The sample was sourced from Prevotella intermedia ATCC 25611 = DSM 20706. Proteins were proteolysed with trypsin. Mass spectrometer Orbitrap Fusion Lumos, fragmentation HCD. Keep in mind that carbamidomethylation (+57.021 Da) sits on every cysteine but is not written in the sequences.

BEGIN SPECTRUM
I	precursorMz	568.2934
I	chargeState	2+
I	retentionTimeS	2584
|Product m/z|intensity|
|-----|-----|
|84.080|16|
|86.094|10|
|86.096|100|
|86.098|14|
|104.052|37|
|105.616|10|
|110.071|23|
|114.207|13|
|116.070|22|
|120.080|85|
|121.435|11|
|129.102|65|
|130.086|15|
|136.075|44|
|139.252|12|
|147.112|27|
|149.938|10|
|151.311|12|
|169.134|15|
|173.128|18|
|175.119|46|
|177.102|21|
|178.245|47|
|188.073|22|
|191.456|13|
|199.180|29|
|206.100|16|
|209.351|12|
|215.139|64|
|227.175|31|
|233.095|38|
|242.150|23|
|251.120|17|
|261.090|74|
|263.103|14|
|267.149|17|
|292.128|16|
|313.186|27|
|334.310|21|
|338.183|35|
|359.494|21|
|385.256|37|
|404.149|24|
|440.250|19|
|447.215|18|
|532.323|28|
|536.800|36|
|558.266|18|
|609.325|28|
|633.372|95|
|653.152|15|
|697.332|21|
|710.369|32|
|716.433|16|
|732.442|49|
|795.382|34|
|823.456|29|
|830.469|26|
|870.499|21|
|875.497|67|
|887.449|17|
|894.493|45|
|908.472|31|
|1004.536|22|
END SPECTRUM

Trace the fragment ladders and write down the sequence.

The precursor sits at m/z 568.2934 with charge 2+, so the neutral mass is 1134.572 Da.

Start at 19.018 (water plus a proton) and follow the y series from the C-terminus:
y1 175.119: +156.101 = R
y3 385.256: +210.137 = a gap consistent with L/I + P
y4 532.323: +147.067 = F
y5 633.372: +101.049 = T
y6 732.442: +99.070 = V
y7 875.497: +143.055 = E(+14.02)
y8 1004.536: +129.039 = E
Gap between the last y ion and the whole peptide (MH+): 131.04 = M

b series, read from the N-terminus, starting from a proton (1.007):
b2 261.090: +260.083 = a gap consistent with E + M
b3 404.149: +143.059 = E(+14.02)

What the steps support is MEE[+14.0157]VTF(210.137 Da)R; they leave the rest open.

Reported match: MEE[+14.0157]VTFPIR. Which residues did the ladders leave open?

210.137 Da is PI, whose residues add up to 210.137.
Its calculated mass is 1134.574 Da, and the precursor gives 1134.572.

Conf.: 0.90
Explained peaks: 86.096 -> immonium L/I, 104.052 -> immonium M, 120.080 -> immonium F, 175.119 -> y1, 233.095 -> a2, 261.090 -> b2, 385.256 -> y3, 404.149 -> b3, 532.323 -> y4, 633.372 -> y5, 732.442 -> y6, 875.497 -> y7, 1004.536 -> y8